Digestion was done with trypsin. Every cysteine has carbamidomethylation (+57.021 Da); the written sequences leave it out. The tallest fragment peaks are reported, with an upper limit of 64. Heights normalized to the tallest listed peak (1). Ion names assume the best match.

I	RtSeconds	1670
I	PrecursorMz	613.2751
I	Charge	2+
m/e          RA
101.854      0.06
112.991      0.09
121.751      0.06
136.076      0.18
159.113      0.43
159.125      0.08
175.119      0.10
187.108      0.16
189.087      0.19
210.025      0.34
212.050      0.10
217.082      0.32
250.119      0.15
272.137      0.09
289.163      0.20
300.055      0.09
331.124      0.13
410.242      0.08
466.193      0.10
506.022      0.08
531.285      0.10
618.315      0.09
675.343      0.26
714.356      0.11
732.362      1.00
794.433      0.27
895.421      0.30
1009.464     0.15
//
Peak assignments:
mz,ion
175.12,y1 +R
289.16,y2 +N
531.29,y4 +LE
618.32,y5 +S
675.34,y6 +G
732.36,y7 +G
895.42,y8 +Y
1009.46,y9 +N
217.08,b2 +TD
331.12,b3 +N
272.14,y2-17
714.36,y7-18
189.09,a2
136.08,imm Y
Candidate: TDNYGGSLENR - secure
Formula: C49H76N16O21; Monoisotopic mass: 1224.5371 Da; Error: -1.2 ppm; Bond coverage: 8 of 10; Order not shown by the fragments: T1-D2, L8-E9